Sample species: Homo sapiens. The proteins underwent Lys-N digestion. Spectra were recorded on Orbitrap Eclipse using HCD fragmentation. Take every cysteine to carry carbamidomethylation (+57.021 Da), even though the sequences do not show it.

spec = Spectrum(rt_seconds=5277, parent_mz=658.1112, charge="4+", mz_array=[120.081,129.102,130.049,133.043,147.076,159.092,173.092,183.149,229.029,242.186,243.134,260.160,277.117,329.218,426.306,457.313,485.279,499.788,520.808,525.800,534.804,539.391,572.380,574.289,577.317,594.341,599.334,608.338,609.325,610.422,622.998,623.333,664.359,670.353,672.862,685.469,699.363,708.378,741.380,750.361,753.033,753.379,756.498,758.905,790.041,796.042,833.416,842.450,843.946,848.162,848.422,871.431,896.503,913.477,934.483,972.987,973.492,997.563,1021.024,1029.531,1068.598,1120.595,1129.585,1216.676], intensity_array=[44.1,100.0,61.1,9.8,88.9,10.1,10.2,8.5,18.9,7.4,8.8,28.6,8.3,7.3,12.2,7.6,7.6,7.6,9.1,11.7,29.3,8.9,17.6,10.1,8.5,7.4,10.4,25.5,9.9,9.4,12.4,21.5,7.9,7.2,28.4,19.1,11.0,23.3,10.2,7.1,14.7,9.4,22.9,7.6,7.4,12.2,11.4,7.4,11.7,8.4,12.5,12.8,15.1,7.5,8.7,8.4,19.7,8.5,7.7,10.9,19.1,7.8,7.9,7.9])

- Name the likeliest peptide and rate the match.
  1) KTVKGPDGLTAFEATDNQAIKALLQ [0.99]

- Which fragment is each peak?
  120.081 imm F
130.049 y1-NH3
147.076 y1
173.092 internal TA
242.186 internal IK
243.134 y2-NH3
260.160 y2
277.117 internal FE
329.218 b3
426.306 internal IKAL
457.313 b4
525.800 b11-H2O²⁺
534.804 b11²⁺
572.380 y5
599.334 b12-H2O²⁺
608.338 b12²⁺
672.862 b13²⁺
708.378 b14²⁺
756.498 y7
758.905 b15²⁺
972.987 b19²⁺
997.563 b10
1021.024 b20-NH3²⁺
1029.531 b20²⁺
1068.598 b11

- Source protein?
  Myotrophin (MTPN, P58546), residues 94 to 118.

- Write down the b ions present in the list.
  b3, b4, b10, b11, b12, b13, b14, b15, b19 and b20.

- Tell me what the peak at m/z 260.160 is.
  The identity of the m/z 260.160 peak is y2: the last 2 residues (LQ), charge 1+.

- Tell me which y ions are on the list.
  y1, y2, y5 and y7.